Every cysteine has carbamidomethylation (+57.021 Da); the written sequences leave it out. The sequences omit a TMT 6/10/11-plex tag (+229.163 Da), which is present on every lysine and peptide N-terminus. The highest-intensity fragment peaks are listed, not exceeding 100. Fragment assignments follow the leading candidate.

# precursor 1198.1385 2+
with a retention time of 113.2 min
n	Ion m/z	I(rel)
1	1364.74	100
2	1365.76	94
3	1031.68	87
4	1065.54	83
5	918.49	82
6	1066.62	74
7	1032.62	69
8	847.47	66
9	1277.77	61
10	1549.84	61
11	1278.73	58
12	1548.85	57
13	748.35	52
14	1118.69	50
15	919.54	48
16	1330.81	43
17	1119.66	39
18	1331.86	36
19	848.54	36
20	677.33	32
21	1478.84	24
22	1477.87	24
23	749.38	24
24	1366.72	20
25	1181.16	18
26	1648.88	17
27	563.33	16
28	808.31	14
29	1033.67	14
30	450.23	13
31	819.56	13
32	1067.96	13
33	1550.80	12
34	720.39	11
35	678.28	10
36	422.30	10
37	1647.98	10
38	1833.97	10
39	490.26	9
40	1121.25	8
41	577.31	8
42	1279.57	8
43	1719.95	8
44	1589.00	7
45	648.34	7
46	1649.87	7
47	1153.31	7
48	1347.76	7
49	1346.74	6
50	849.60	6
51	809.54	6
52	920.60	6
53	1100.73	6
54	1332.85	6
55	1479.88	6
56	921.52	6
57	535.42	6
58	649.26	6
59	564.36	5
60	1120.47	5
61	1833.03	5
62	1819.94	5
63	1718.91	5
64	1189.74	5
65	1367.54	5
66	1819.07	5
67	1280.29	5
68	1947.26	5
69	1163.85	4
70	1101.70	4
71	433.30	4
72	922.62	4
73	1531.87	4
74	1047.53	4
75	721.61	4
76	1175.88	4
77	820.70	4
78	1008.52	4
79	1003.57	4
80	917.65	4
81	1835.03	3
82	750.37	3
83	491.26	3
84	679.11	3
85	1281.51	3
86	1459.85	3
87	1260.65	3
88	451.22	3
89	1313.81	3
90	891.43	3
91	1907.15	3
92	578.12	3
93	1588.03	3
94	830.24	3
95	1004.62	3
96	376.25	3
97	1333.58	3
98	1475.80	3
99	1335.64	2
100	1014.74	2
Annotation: 376.25 (y1); 433.30 (y2); 490.26 (y3); 577.31 (y4); 648.34 (y5); 808.31 (y6); 1008.52 (y8); 1065.54 (y9); 1277.77 (y11); 1364.74 (y12); 1477.87 (y13); 1548.85 (y14); 1647.98 (y15); 1718.91 (y16); 1833.03 (y17); 450.23 (b2); 563.33 (b3); 677.33 (b4); 748.35 (b5); 847.47 (b6); 918.49 (b7); 1031.68 (b8); 1118.69 (b9); 1330.81 (b11); 1588.03 (b14); 1819.07 (b16); 1047.53 (y9-H2O); 1260.65 (y11-NH3); 1346.74 (y12-H2O); 1347.76 (y12-NH3); 1459.85 (y13-H2O); 1531.87 (y14-NH3); 1014.74 (b8-NH3); 1100.73 (b9-H2O); 1313.81 (b11-NH3); 422.30 (a2); 535.42 (a3); 720.39 (a5); 819.56 (a6); 1003.57 (a8); 1719.95 (a15); 451.22 (b2 iso1); 491.26 (y3 iso1); 564.36 (b3 iso1); 578.12 (y4 iso1); 678.28 (b4 iso1); 749.38 (b5 iso1); 848.54 (b6 iso1); 919.54 (b7 iso1); 1032.62 (b8 iso1); 1119.66 (b9 iso1); 1278.73 (y11 iso1); 1331.86 (b11 iso1); 1365.76 (y12 iso1); 1478.84 (y13 iso1); 1549.84 (y14 iso1); 1819.94 (b16 iso1)
Top candidate: GYINAVAISPDGSLCASGGK
Match probability: 0.99
Mods: only the fixed ones
Elemental formula: C98[13C]8H173N25[15N]2O33S
Backbone bonds with an ion: 16 of 19
From protein: Guanine nucleotide-binding protein (PAPYR_234, A0ABQ8UVT2)
Cleavage: one end was not made by the enzyme

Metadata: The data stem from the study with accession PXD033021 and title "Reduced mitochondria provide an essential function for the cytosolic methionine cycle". Organism of origin: Paratrimastix pyriformis. Sample details: material: cells; tmt channels: differential centrifugation subcellular fractions (LOPIT). Proteins were proteolysed with trypsin. Spectra from Orbitrap Fusion, fragmentation method CID. MS2 resolution: low (0.5 m/z tolerance).